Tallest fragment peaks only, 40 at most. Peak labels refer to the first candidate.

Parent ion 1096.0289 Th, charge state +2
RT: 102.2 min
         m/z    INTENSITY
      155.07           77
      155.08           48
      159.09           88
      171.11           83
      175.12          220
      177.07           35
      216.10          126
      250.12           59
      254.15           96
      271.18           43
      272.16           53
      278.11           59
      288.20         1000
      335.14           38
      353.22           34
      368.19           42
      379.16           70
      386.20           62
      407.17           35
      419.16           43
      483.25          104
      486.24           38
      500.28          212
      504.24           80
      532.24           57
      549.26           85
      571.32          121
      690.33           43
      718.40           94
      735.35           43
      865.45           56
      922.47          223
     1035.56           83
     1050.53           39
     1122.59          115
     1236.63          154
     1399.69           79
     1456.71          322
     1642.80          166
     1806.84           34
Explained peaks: 159.09 immonium W; 171.11 b2; 175.12 y1; 216.10 internal-TN; 250.12 internal-NY-CO; 254.15 b3-H2O; 271.18 y2-NH3; 272.16 b3; 278.11 internal-NY; 288.20 y2; 335.14 internal-GYN; 368.19 b4-H2O; 379.16 internal-TNY; 386.20 b4; 407.17 internal-YWG; 483.25 y4-NH3; 500.28 y4; 532.24 b5-NH3; 549.26 b5; 571.32 y5; 735.35 b6; 865.45 y7; 922.47 y8; 1035.56 y9; 1122.59 y10; 1236.63 y11; 1399.69 y12; 1456.71 y13; 1642.80 y14
Likeliest peptide: GLTNYWGYNSIGFFAPDIR (99%)
Theoretical neutral mass: 2190.0534 Da | Bonds covered: 15 of 18 | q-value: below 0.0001 | From protein: Glycogen operon protein GlgX-like protein (glgX, A0A0K2GH55) | Measured neutral mass: 2190.043 Da

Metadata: Organism: Nitrospira moscoviensis. Sample conditions: run type: fraction series; strain: M-1; genome: NZ_CP011801.1; material: cells; medium: NOB mineral salts medium with nitrite; setting: membrane bioreactor, steady state; extract: soluble protein fraction, high pH reversed-phase fractionated; fraction: high pH fraction 8. Proteolysis: trypsin. Run on Q Exactive.